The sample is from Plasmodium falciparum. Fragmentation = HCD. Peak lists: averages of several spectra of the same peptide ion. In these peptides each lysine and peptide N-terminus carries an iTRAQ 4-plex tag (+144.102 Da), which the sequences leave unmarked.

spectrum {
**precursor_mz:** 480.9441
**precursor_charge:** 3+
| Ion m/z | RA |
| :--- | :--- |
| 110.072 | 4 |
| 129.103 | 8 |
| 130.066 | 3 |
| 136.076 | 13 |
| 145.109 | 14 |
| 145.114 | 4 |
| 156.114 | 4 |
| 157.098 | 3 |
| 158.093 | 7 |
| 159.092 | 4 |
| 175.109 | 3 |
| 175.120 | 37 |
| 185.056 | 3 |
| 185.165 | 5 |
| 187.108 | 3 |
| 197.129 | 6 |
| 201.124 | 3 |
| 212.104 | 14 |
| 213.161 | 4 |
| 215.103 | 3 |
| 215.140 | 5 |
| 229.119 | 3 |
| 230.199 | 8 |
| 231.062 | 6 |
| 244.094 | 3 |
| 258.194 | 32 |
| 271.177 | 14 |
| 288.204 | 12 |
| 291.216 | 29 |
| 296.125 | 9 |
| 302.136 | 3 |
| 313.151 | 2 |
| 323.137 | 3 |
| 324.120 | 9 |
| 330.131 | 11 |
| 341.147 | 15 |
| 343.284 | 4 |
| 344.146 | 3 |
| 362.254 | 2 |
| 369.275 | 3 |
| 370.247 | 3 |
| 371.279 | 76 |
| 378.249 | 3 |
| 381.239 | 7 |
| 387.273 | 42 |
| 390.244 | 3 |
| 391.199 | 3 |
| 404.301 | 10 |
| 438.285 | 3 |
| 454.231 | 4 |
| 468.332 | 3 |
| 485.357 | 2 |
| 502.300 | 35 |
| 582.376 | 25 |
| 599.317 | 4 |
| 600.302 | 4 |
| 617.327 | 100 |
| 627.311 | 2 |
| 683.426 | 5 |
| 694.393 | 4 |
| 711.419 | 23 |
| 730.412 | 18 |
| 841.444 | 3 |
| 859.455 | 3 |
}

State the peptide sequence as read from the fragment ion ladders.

The precursor appears at m/z 480.9441 with charge 3+; its neutral mass is 1439.810 Da.

From the C-terminus, the y series, with water plus one proton (19.018) as its origin:
y1 175.120: +156.102 = R
y2 288.204: +113.084 = L/I
y3 387.273: +99.069 = V
y4 502.300: +115.027 = D
y5 617.327: +115.027 = D
y6 730.412: +113.085 = L/I
y7 859.455: +129.043 = E
Interval from the last y ion to the full peptide (MH+): 581.36 = a stretch of undetermined residues

b-ion ladder, read starting at the N-terminus, from a single proton (1.007):
b1 258.194: +257.187 = L/I with the terminal +144.10
b2 371.279: +113.085 = L/I
b3 468.332: +97.053 = P
b4 582.376: +114.044 = N
b5 711.419: +129.043 = E

We match the spectrum to IIPNEIDDVLR, calculated mass 1439.811 Da. The steps do not tell L from I, so the letters chosen there are not shown by the ladders.

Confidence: 99%
Matched peaks:
175.12 → y1
288.20 → y2
387.27 → y3
502.30 → y4
617.33 → y5
730.41 → y6
859.46 → y7
258.19 → b1
371.28 → b2
468.33 → b3
582.38 → b4
711.42 → b5
158.09 → y1-NH3
271.18 → y2-NH3
370.25 → y3-NH3
599.32 → y5-H2O
600.30 → y5-NH3
841.44 → y7-H2O
694.39 → b5-NH3
230.20 → a1
343.28 → a2
683.43 → a5
185.17 → internal VL-CO
187.11 → internal DV-CO
201.12 → internal ID-CO
212.10 → internal PN
213.16 → internal VL
215.10 → internal DV
229.12 → internal ID
231.06 → internal DD
244.09 → internal NE
323.14 → internal PNE-H2O
330.13 → internal DDV
341.15 → internal PNE
344.15 → internal IDD
454.23 → internal IPNE
145.11 → cleaved tag